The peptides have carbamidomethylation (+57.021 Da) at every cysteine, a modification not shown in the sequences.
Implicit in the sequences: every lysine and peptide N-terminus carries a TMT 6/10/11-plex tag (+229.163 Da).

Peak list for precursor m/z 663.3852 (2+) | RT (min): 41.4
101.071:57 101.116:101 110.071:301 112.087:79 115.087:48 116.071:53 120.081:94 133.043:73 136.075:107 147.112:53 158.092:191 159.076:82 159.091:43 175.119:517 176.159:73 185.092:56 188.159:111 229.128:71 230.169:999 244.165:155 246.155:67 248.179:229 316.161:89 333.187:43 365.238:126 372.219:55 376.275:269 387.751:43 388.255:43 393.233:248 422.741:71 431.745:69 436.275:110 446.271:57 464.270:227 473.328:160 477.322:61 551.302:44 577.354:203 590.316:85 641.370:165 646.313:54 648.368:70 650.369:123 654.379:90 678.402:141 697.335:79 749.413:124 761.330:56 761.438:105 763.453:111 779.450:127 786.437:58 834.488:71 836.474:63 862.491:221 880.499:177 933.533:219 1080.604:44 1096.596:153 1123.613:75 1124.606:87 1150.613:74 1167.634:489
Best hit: YALTTTLSAR (99%)
Modifications: only the fixed ones
Calculated mass: 1324.7554 Da
Cleavages seen: 9 of 9
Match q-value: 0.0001
Organism: Homo sapiens
Neutral mass: 1324.756 Da
Residues whose order the peaks leave open: none
Fragment annotation:
101.071 57 ?
101.116 101 ?
110.071 301 ?
112.087 79 immonium R-NH3
115.087 48 ?
116.071 53 ?
120.081 94 ?
133.043 73 ?
136.075 107 immonium Y
147.112 53 ?
158.092 191 y1-NH3
159.076 82 int(SA)
159.091 43 ?
175.119 517 y1
176.159 73 ?
185.092 56 ?
188.159 111 ?
229.128 71 y2-NH3
230.169 999 whole tag
244.165 155 ?
246.155 67 y2
248.179 229 ?
316.161 89 y3-NH3
333.187 43 y3
365.238 126 a1
372.219 55 ?
376.275 269 ?
387.751 43 ?
388.255 43 ?
393.233 248 b1
422.741 71 ?
431.745 69 ?
436.275 110 a2
446.271 57 y4
464.270 227 b2
473.328 160 ?
477.322 61 ?
551.302 44 ?
577.354 203 b3
590.316 85 ?
641.370 165 ?
646.313 54 ?
648.368 70 y6
650.369 123 ?
654.379 90 p-H2O++
678.402 141 b4
697.335 79 ?
749.413 124 y7
761.330 56 ?
761.438 105 b5-H2O
763.453 111 ?
779.450 127 b5
786.437 58 ?
834.488 71 ?
836.474 63 ?
862.491 221 y8
880.499 177 b6
933.533 219 y9
1080.604 44 b8
1096.596 153 ?
1123.613 75 ?
1124.606 87 ?
1150.613 74 ?
1167.634 489 ?

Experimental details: Organism: Homo sapiens. Conditions of this sample: strain: A549; material: cells; time: 3 days after transfection; medium: DMEM with 10% fetal calf serum; mixed conditions: siControl and siKMT9alpha knock-down, 4 replicates each. enzyme=trypsin. How were the spectra acquired? On Q Exactive, using HCD.